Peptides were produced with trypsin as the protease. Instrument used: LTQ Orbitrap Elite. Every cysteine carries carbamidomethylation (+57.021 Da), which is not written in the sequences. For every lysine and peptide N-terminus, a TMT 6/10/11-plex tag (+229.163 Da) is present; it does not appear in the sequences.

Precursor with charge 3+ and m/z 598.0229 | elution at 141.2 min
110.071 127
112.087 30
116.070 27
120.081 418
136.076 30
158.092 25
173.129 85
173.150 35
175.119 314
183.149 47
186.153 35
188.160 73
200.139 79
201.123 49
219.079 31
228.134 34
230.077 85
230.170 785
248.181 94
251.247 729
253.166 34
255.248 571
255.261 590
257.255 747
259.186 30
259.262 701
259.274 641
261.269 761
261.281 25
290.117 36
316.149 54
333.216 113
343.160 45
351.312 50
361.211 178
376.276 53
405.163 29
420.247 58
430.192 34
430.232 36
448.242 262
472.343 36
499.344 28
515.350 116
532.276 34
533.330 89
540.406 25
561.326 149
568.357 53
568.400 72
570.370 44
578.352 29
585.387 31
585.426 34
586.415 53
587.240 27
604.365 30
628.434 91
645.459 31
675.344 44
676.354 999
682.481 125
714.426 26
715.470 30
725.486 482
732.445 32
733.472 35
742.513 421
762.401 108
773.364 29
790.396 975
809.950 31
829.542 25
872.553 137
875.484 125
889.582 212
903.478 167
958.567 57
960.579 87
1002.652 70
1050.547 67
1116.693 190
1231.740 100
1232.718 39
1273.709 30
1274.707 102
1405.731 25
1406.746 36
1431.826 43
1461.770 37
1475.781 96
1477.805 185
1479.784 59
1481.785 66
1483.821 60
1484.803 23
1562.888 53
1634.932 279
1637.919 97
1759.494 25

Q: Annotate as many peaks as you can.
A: y1 +R (175.119), y3 +LK (645.459), y4 +P (742.513), y5 +F (889.582), y8 +DNI (1231.740), b1 +M (361.211), b2 +S (448.242), b3 +I (561.326), b4 +D (676.354), b5 +N (790.396), b6 +I (903.478), b7 +F (1050.547), y1-NH3 (158.092), y2-NH3 (515.350), y3-NH3 (628.434), y4-NH3 (725.486), y5-NH3 (872.553), b2-H2O (430.232), b5-NH3 (773.364), a1 (333.216), a2 (420.247), a3 (533.330), a5 (762.401), a6 (875.484), int. SID (316.149), int. IDN (343.160), int. SIDN (430.192), int. PLK (568.400), int. FPLK (715.470), imm R-NH3 (112.087), imm F (120.081), tag ion (230.170)

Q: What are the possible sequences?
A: MSIDNIFPLKR
Match confidence: almost certain, 99%
Other possibilities: none

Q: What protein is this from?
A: Contactin associated protein-like 2 (MGAL_10B056265, A0A8B6CA87), residues 248 to 258.

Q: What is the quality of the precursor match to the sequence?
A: The m/z calculates to 598.0234, so the error is -0.8 ppm.

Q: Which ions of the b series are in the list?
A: b1, b2, b3, b4, b5, b6 and b7.

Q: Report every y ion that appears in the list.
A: y1, y3, y4, y5 and y8.